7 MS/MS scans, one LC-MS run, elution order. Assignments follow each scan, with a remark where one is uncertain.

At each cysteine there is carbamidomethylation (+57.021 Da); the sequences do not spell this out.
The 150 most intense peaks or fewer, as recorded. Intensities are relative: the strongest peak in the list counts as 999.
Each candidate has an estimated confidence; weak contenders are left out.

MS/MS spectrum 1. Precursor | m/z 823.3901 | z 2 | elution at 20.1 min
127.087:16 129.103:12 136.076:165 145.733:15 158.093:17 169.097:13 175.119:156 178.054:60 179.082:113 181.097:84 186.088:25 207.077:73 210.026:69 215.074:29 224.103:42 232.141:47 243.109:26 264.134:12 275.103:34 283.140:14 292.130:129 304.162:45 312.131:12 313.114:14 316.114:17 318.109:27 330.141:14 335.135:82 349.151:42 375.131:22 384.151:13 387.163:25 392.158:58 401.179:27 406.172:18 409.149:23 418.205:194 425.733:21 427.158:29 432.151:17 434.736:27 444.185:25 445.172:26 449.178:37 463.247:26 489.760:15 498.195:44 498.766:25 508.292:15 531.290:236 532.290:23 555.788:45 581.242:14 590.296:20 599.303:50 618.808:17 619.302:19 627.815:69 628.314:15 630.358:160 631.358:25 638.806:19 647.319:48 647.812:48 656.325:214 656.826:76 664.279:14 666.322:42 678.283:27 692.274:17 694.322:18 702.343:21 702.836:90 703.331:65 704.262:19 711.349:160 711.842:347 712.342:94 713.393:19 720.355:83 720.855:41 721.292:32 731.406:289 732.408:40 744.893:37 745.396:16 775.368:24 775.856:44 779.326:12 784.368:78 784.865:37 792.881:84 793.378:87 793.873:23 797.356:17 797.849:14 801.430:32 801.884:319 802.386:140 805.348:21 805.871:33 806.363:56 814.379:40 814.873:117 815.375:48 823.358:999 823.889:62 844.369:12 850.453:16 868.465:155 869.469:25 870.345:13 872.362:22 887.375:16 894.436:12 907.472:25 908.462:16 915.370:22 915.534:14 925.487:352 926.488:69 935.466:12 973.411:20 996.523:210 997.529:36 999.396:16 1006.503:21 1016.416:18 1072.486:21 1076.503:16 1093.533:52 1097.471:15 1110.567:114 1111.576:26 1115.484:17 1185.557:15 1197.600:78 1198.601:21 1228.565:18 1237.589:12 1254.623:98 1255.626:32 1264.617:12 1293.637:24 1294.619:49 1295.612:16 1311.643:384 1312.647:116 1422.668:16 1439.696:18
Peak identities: 175.119 [y1], 304.162 [y2], 418.205 [y3], 531.290 [y4], 630.358 [y5], 731.406 [y6], 868.465 [y7], 434.736 [y7²⁺], 925.487 [y8], 463.247 [y8²⁺], 996.523 [y9], 498.766 [y9²⁺], 1110.567 [y10], 555.788 [y10²⁺], 1197.600 [y11], 599.303 [y11²⁺], 1254.623 [y12], 627.815 [y12²⁺], 1311.643 [y13], 656.325 [y13²⁺], 1439.696 [y14], 720.355 [y14²⁺], 207.077 [b1], 335.135 [b2], 392.158 [b3], 449.178 [b4], 721.292 [b7], 915.370 [b9], 1016.416 [b10], 1115.484 [b11], 1228.565 [b12], 158.093 [y1-NH3], 401.179 [y3-NH3], 713.393 [y6-H2O], 850.453 [y7-H2O], 425.733 [y7-H2O²⁺], 907.472 [y8-H2O], 908.462 [y8-NH3], 489.760 [y9-H2O²⁺], 1093.533 [y10-NH3], 590.296 [y11-H2O²⁺], 1237.589 [y12-NH3], 618.808 [y12-H2O²⁺], 619.302 [y12-NH3²⁺], 1293.637 [y13-H2O], 1294.619 [y13-NH3], 647.319 [y13-H2O²⁺], 647.812 [y13-NH3²⁺], 1422.668 [y14-NH3], 711.349 [y14-H2O²⁺], 711.842 [y14-NH3²⁺], 318.109 [b2-NH3], 375.131 [b3-NH3], 432.151 [b4-NH3], 704.262 [b7-NH3], 999.396 [b10-NH3], 1097.471 [b11-H2O], 179.082 [a1], 887.375 [a9], 814.379 [parent-H2O²⁺], 814.873 [parent-NH3²⁺], 186.088 [int(QG)], 243.109 [int(QGG)], 330.141 [int(QGGS)], 136.076 [Imm-Y], 532.290 [y4 M+1], 628.314 [y12²⁺ M+1], 631.358 [y5 M+1], 656.826 [y13²⁺ M+1], 712.342 [y14-NH3²⁺ M+1], 720.855 [y14²⁺ M+1], 732.408 [y6 M+1], 815.375 [parent-NH3²⁺ M+1], 869.469 [y7 M+1], 926.488 [y8 M+1], 997.529 [y9 M+1], 1111.576 [y10 M+1], 1198.601 [y11 M+1], 1255.626 [y12 M+1], 1295.612 [y13-NH3 M+1], 1312.647 [y13 M+1]
Putative peptide: [+43.0058]-YQGGSNAGHTVINER 0.75

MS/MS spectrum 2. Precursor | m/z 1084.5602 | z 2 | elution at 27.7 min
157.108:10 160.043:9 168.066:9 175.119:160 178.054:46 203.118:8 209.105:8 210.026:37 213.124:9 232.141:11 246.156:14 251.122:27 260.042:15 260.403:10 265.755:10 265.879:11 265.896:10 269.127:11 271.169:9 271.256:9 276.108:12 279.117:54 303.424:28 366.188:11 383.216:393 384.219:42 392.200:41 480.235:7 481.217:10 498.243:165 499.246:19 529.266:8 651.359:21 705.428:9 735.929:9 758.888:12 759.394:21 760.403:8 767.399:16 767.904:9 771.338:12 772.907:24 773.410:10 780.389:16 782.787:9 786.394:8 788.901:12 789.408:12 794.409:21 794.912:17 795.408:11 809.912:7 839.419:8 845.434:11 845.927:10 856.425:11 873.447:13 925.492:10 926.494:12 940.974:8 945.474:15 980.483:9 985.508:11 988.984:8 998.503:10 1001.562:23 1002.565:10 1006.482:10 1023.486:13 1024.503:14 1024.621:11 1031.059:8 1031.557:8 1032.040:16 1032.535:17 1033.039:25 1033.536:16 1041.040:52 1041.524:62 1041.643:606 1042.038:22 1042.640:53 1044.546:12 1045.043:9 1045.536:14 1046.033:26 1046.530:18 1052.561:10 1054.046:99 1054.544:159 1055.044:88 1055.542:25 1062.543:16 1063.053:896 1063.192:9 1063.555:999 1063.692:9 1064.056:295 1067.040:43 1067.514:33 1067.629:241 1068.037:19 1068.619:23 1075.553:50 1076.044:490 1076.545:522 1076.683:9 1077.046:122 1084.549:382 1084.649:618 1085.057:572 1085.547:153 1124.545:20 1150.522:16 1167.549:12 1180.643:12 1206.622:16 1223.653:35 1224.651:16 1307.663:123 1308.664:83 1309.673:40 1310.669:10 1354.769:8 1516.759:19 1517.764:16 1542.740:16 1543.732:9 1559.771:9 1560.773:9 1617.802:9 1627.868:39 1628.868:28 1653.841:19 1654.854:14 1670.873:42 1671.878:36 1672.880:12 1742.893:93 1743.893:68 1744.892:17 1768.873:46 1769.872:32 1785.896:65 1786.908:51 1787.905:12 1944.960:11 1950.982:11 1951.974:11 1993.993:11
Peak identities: 175.119 [y1], 246.156 [y2], 383.216 [y3], 498.243 [y4], 771.338 [y7], 1167.549 [y11], 788.901 [y15²⁺], 839.419 [y16²⁺], 279.117 [b2], 392.200 [b3], 1001.562 [b9], 1670.873 [b16], 1785.896 [b17], 1993.993 [b19], 157.108 [y1-H2O], 366.188 [y3-NH3], 480.235 [y4-H2O], 481.217 [y4-NH3], 1150.522 [y11-NH3], 1559.771 [y15-NH3], 780.389 [y15-NH3²⁺], 1653.841 [b16-NH3], 1768.873 [b17-NH3], 988.984 [b19-NH3²⁺], 251.122 [a2], 1075.553 [parent-H2O²⁺], 1076.044 [parent-NH3²⁺], 1084.549 [parent²⁺], 384.219 [y3 M+1], 499.246 [y4 M+1], 789.408 [y15²⁺ M+1], 1002.565 [b9 M+1], 1076.545 [parent-NH3²⁺ M+1], 1077.046 [parent-NH3²⁺ M+2], 1085.057 [parent²⁺ M+1], 1560.773 [y15-NH3 M+1], 1654.854 [b16-NH3 M+1], 1671.878 [b16 M+1], 1672.880 [b16 M+2], 1769.872 [b17-NH3 M+1], 1786.908 [b17 M+1], 1787.905 [b17 M+2]
Putative peptide: FMIVTPGVRPAGK[+43.0058]GTDDHAR 0.40

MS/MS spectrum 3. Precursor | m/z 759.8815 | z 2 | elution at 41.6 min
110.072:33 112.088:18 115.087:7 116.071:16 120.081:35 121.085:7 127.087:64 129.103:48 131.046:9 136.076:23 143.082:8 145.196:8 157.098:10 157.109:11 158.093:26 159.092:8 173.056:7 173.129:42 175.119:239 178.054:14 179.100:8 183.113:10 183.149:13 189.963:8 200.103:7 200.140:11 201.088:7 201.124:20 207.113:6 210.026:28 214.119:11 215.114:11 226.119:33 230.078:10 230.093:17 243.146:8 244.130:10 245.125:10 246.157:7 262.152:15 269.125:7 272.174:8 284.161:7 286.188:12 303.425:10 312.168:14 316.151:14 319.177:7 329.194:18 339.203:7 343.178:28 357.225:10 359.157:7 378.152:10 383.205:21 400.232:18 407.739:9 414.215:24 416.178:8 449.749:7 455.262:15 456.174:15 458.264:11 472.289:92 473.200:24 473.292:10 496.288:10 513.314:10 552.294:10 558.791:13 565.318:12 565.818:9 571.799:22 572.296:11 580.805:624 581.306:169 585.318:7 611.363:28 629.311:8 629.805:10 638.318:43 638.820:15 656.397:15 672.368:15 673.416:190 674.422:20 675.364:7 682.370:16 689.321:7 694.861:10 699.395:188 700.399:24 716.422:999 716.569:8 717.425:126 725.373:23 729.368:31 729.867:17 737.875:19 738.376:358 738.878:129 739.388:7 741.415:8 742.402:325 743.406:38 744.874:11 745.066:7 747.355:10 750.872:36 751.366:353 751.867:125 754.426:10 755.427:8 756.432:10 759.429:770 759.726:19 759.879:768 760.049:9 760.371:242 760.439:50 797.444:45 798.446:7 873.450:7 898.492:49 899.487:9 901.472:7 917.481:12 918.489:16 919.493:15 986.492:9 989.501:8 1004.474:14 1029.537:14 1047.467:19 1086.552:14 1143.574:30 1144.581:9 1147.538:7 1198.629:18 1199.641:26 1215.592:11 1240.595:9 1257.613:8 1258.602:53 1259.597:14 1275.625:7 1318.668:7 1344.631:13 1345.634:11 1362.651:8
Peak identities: 175.119 [y1], 262.152 [y2], 472.289 [y4], 407.739 [y6²⁺], 458.264 [y7²⁺], 552.294 [y9²⁺], 580.805 [y10²⁺], 1275.625 [y11], 638.318 [y11²⁺], 694.861 [y12²⁺], 131.046 [b1], 244.130 [b2], 359.157 [b3], 416.178 [b4], 473.200 [b5], 1047.467 [b9], 1257.613 [b11], 629.311 [b11²⁺], 1344.631 [b12], 157.109 [y1-H2O], 158.093 [y1-NH3], 245.125 [y2-NH3], 357.225 [y3-H2O], 455.262 [y4-NH3], 611.363 [y5-NH3], 797.444 [y6-NH3], 898.492 [y7-NH3], 449.749 [y7-NH3²⁺], 1029.537 [y8-NH3], 1086.552 [y9-NH3], 1143.574 [y10-NH3], 571.799 [y10-H2O²⁺], 1258.602 [y11-NH3], 629.805 [y11-NH3²⁺], 226.119 [b2-H2O], 750.872 [parent-H2O²⁺], 751.366 [parent-NH3²⁺], 759.879 [parent²⁺], 230.078 [int(DGG)], 112.088 [Imm-R-NH3], 159.092 [Imm-W], 473.292 [y4 M+1], 572.296 [y10-H2O²⁺ M+1], 581.306 [y10²⁺ M+1], 638.820 [y11²⁺ M+1], 751.867 [parent-NH3²⁺ M+1], 798.446 [y6-NH3 M+1], 899.487 [y7-NH3 M+1], 1144.581 [y10-NH3 M+1], 1259.597 [y11-NH3 M+1], 1345.634 [b12 M+1]
Putative peptide: [+43.0058]-SIDGGMTWRPISR 0.85
Modifications: carbamylation on the N-terminus
Elemental formula: C64H103N21O20S
Calculated monoisotopic mass: 1517.7409 Da
Bond coverage: 10 of 12
Protein match: Photosynthesis system II assembly factor Ycf48/Hcf136-like domain-containing protein (NITINOP_2796, A0A0S4KX13)

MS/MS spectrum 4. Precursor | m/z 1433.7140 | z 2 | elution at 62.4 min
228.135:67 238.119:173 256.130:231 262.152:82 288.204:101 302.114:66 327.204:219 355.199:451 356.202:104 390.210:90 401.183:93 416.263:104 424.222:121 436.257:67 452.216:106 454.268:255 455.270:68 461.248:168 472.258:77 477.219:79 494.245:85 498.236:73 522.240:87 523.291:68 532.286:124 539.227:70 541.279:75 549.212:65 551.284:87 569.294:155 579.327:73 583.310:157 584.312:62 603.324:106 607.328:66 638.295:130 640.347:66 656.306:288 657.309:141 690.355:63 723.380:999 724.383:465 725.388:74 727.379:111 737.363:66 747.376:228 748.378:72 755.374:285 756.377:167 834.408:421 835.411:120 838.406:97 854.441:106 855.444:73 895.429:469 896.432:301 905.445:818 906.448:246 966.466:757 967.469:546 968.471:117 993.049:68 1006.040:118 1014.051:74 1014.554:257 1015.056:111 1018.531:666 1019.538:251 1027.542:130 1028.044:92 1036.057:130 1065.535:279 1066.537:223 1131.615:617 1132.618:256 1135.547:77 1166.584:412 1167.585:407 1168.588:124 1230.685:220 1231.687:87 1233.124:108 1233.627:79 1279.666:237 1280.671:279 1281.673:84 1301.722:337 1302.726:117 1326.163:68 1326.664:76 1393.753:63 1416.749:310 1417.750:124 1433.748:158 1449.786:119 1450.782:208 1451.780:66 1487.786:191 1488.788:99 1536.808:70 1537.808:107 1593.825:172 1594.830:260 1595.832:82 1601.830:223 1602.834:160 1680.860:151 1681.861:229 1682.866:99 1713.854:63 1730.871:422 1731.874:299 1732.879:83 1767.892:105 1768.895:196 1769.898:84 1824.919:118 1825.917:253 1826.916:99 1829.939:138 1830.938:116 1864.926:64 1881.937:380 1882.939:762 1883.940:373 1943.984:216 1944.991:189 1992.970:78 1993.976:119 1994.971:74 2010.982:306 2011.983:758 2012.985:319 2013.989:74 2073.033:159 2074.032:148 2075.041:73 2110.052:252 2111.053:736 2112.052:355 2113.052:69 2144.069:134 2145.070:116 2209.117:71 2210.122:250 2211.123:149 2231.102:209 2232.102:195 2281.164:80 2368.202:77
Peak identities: 262.152 [y2], 390.210 [y3], 461.248 [y4], 532.286 [y5], 603.324 [y6], 690.355 [y7], 747.376 [y8], 834.408 [y9], 905.445 [y10], 1018.531 [y11], 1131.615 [y12], 1230.685 [y13], 1301.722 [y14], 1416.749 [y15], 1487.786 [y16], 1601.830 [y17], 1730.871 [y18], 1829.939 [y19], 1943.984 [y20], 2073.033 [y21], 2144.069 [y22], 2231.102 [y23], 522.240 [b5], 1135.547 [b11], 1713.854 [y18-NH3], 494.245 [a5], 228.135 [int(GGL)], 748.378 [y8 M+1], 835.411 [y9 M+1], 906.448 [y10 M+1], 1019.538 [y11 M+1], 1132.618 [y12 M+1], 1231.687 [y13 M+1], 1302.726 [y14 M+1], 1417.750 [y15 M+1], 1488.788 [y16 M+1], 1602.834 [y17 M+1], 1731.874 [y18 M+1], 1732.879 [y18 M+2], 1830.938 [y19 M+1], 1944.991 [y20 M+1], 2074.032 [y21 M+1], 2075.041 [y21 M+2], 2145.070 [y22 M+1], 2232.102 [y23 M+1]
Putative peptide: YMGGLLSAENVENADAVIIASGSAAAQSR isolated at M+1 0.99
Modifications: none
Elemental formula: C120H197N35O44S
Calculated monoisotopic mass: 2864.3974 Da
Bond coverage: 23 of 28
Protein match: 2-oxoglutarate:ferredoxin oxidoredutase alpha subunit (forA, A0A0S4KPW9)

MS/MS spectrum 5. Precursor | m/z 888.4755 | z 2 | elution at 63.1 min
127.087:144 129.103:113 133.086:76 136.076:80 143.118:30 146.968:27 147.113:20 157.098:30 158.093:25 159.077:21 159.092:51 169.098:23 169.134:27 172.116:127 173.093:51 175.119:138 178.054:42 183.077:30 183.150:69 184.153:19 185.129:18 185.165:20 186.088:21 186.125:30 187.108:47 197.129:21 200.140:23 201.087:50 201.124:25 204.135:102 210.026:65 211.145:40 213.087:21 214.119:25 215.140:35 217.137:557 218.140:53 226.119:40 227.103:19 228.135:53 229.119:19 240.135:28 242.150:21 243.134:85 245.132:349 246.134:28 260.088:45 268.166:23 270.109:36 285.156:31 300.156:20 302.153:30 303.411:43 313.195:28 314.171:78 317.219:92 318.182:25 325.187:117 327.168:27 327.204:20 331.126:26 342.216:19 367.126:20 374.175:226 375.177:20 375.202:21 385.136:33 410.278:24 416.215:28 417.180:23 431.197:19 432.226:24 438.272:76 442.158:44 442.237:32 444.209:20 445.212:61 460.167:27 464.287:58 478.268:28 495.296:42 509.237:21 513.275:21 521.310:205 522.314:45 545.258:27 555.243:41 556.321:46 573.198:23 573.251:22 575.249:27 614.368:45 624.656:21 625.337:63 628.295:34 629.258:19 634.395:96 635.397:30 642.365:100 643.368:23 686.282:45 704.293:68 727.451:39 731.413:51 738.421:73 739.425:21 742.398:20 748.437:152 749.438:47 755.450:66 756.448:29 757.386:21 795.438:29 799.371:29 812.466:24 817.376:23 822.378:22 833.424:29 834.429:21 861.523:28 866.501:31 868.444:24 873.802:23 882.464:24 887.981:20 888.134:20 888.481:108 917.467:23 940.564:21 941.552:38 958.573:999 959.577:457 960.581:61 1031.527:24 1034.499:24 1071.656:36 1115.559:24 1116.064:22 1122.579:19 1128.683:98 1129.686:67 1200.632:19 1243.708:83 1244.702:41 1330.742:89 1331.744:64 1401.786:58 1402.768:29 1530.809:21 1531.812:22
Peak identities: 147.113 [y1], 204.135 [y2], 317.219 [y3], 464.287 [y4], 521.310 [y5], 634.395 [y6], 748.437 [y7], 861.523 [y8], 958.573 [y9], 1071.656 [y10], 1128.683 [y11], 1243.708 [y12], 1330.742 [y13], 1401.786 [y14], 1530.809 [y15], 245.132 [b2], 374.175 [b3], 445.212 [b4], 704.293 [b7], 817.376 [b8], 129.103 [y1-H2O], 186.125 [y2-H2O], 187.108 [y2-NH3], 731.413 [y7-NH3], 941.552 [y9-NH3], 629.258 [b6-H2O], 686.282 [b7-H2O], 799.371 [b8-H2O], 217.137 [a2], 887.981 [parent²⁺], 159.077 [int(AS)], 173.093 [int(EA-CO)], 183.077 [int(EA-H2O)], 183.150 [int(IP-CO)], 200.140 [int(IN-CO)], 201.087 [int(EA)], 211.145 [int(IP)], 215.140 [int(LE-CO)], 228.135 [int(IN)], 243.134 [int(LE)], 260.088 [int(SDG)], 268.166 [int(GIP)], 285.156 [int(NLG)], 314.171 [int(LEA)], 318.182 [int(LGF)], 325.187 [int(PIN)], 331.126 [int(ASDG)], 375.202 [int(GFLG)], 432.226 [int(NLGF)], 438.272 [int(IPIN)], 495.296 [int(PINLG)], 642.365 [int(PINLGF)], 184.153 [int(IP-CO) M+1], 218.140 [a2 M+1], 246.134 [b2 M+1], 375.177 [b3 M+1], 522.314 [y5 M+1], 635.397 [y6 M+1], 643.368 [int(PINLGF) M+1], 749.438 [y7 M+1], 888.481 [parent²⁺ M+1], 959.577 [y9 M+1], 960.581 [y9 M+2], 1129.686 [y11 M+1], 1244.702 [y12 M+1], 1331.744 [y13 M+1], 1531.812 [y15 M+1]
Putative peptide: MLEASDGIPINLGFLGK isolated at M+1 0.99
Modifications: none
Elemental formula: C80H131N19O24S
Calculated monoisotopic mass: 1773.9335 Da
Bond coverage: 15 of 16
Protein match: Urease subunit alpha (ureC, A0A0S4KV95)

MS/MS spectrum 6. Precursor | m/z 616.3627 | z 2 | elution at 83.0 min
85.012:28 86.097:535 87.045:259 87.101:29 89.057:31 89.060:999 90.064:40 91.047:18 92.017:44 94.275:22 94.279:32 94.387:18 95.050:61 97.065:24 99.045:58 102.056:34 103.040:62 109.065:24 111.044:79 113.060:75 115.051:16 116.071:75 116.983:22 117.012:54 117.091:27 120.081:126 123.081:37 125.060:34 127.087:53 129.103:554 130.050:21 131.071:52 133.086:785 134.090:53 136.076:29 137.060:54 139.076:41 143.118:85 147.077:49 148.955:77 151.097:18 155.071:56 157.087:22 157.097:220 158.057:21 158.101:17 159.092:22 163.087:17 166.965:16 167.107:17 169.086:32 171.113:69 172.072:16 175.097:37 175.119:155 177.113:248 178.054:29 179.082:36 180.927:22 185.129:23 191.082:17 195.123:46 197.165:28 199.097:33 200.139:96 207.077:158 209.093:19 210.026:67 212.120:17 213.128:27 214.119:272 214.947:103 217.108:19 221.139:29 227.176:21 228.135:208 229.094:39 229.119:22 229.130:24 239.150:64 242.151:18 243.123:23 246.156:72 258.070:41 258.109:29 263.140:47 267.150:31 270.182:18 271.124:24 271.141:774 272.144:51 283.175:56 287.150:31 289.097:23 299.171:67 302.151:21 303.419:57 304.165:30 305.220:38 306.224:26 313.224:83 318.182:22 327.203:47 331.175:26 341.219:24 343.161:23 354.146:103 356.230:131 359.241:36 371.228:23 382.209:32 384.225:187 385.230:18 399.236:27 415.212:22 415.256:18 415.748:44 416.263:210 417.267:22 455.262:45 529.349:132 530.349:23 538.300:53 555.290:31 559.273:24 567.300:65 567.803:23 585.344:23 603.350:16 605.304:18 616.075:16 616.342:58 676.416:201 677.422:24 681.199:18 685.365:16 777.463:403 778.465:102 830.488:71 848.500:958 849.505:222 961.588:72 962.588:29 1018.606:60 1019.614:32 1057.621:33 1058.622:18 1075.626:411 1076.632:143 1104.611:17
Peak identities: 175.119 [y1], 246.156 [y2], 359.241 [y3], 416.263 [y4], 529.349 [y5], 676.416 [y6], 777.463 [y7], 848.500 [y8], 961.588 [y9], 1018.606 [y10], 1075.626 [y11], 157.097 [b1], 214.119 [b2], 271.141 [b3], 384.225 [b4], 455.262 [b5], 229.130 [y2-NH3], 399.236 [y4-NH3], 830.488 [y8-H2O], 415.748 [y8-H2O²⁺], 538.300 [b6-H2O], 685.365 [b7-H2O], 129.103 [a1], 356.230 [a4], 115.051 [int(GG)], 143.118 [int(GI-CO)], 171.113 [int(GI)], 185.129 [int(IA)], 228.135 [int(GGI)], 242.151 [int(GIA)], 299.171 [int(GGIA)], 318.182 [int(FLG)], 86.097 [Imm-L/I], 120.081 [Imm-F], 87.101 [Imm-L/I M+1], 158.101 [b1 M+1], 272.144 [b3 M+1], 385.230 [b4 M+1], 417.267 [y4 M+1], 530.349 [y5 M+1], 677.422 [y6 M+1], 778.465 [y7 M+1], 849.505 [y8 M+1], 962.588 [y9 M+1], 1019.614 [y10 M+1], 1076.632 [y11 M+1]
Putative peptide: [+43.0058]-IGGIATFLGIAR 0.90
Modifications: carbamylation on the N-terminus
Elemental formula: C56H94N16O15
Calculated monoisotopic mass: 1230.7085 Da
Bond coverage: 11 of 11
Protein match: Molybdopterin synthase catalytic subunit (NITINOP_2823, A0A0S4KTK2)

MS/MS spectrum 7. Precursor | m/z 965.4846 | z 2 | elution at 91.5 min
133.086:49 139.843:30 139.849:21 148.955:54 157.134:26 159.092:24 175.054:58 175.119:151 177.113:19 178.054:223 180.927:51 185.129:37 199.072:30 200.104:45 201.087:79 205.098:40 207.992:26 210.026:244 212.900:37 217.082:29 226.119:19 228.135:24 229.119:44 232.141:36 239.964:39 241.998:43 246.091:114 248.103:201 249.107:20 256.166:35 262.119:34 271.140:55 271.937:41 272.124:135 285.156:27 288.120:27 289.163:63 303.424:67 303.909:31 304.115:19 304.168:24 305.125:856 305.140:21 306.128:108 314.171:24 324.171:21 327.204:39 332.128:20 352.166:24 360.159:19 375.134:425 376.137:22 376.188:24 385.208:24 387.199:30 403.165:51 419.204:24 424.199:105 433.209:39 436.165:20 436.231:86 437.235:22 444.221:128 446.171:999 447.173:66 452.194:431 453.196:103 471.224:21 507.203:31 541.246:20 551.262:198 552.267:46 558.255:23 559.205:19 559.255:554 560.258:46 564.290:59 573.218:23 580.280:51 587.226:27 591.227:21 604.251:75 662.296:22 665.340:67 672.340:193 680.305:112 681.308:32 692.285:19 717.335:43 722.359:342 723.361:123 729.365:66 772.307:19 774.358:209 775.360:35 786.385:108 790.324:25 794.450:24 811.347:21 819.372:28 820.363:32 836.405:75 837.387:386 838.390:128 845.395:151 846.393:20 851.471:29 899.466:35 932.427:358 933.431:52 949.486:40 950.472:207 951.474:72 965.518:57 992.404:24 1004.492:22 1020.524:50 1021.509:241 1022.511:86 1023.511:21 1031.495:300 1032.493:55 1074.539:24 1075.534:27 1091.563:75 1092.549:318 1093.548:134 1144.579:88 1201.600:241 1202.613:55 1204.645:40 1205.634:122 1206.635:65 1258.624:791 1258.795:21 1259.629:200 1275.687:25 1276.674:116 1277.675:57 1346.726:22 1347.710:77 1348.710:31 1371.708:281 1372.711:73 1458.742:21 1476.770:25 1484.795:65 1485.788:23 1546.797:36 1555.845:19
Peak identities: 175.119 [y1], 387.199 [y3], 444.221 [y4], 604.251 [y5], 717.335 [y6], 774.358 [y7], 845.395 [y8], 932.427 [y9], 1031.495 [y10], 1144.579 [y11], 1201.600 [y12], 1258.624 [y13], 1371.708 [y14], 1484.795 [y15], 175.054 [b1], 246.091 [b2], 375.134 [b3], 446.171 [b4], 559.255 [b5], 672.340 [b6], 729.365 [b7], 786.385 [b8], 899.466 [b9], 587.226 [y5-NH3], 541.246 [b5-H2O], 157.134 [int(AL-CO)], 185.129 [int(AL)], 201.087 [int(AE)], 228.135 [int(IGG)], 272.124 [int(AEA)], 314.171 [int(EAL)], 327.204 [int(GGLV)], 385.208 [int(AEAL)], 376.137 [b3 M+1], 447.173 [b4 M+1], 560.258 [b5 M+1], 775.360 [y7 M+1], 846.393 [y8 M+1], 933.431 [y9 M+1], 1032.493 [y10 M+1], 1202.613 [y12 M+1], 1259.629 [y13 M+1], 1372.711 [y14 M+1], 1485.788 [y15 M+1]
Putative peptide: [+43.0058]-MAEALIGGLVSAGLCGPDR 0.90
Modifications: carbamylation on the N-terminus
Elemental formula: C80H136N24O27S2
Calculated monoisotopic mass: 1928.9448 Da
Bond coverage: 17 of 18
Protein match: Pyrroline-5-carboxylate reductase (proC, A0A0S4KNC4)

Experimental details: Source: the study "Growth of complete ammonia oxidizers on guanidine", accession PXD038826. The sample was taken from Candidatus Nitrospira inopinata. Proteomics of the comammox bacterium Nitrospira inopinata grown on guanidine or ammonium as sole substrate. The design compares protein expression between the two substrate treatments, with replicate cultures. enzyme=trypsin. Tandem mass spectra were obtained on Q Exactive HF by means of HCD fragmentation.